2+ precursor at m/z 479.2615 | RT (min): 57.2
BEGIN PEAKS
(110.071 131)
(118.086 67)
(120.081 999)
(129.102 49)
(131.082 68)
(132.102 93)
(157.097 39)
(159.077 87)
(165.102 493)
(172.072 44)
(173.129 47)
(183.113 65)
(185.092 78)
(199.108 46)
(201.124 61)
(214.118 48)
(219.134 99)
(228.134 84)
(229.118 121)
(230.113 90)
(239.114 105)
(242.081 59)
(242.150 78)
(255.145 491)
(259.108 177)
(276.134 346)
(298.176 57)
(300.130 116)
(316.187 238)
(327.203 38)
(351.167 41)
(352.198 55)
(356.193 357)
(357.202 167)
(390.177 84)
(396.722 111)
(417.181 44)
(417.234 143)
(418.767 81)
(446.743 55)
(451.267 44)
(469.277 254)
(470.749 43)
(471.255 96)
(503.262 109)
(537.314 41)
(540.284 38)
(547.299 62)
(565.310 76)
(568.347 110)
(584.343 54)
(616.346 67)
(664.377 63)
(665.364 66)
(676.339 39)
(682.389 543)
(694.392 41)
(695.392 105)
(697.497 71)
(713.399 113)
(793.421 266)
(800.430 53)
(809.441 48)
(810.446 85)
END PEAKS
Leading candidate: FQNVLTHV
P(correct): 0.99
Other possibilities: none
PTMs: none
Chemical formula: C44H68N12O12
Precursor mass error: +0.5 ppm
Matched intensity: 55%
Backbone bonds with an ion: 7 of 7
Protein match: Outer mitochondrial transmembrane helix translocase (ATAD1, Q8NBU5)
Species: Homo sapiens
Neutral mass: 956.508 Da
Order not shown by the fragments: none
Assignments:
H immonium 110.07
y1 118.09
F immonium 120.08
NV internal 214.12
TH internal 239.11
y2 255.15
b2-NH3 259.11
b2 276.13
NVL internal 327.20
LTH internal 352.20
y3 356.19
b3 390.18
y7-H2O++ 396.72
y4-H2O 451.27
y4 469.28
precursor-NH3++ 470.75
y5 568.35
y6-H2O 664.38
y6-NH3 665.36
y6 682.39
y7-NH3 793.42
y7 810.45

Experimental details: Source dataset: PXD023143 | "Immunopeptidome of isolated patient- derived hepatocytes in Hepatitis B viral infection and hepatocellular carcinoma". The origin of the sample is Homo sapiens. Recorded for this sample: extract: HLA-I bound peptides (immunoprecipitation). Digestion enzyme: none used. Spectra were recorded on Orbitrap Fusion Lumos using HCD fragmentation.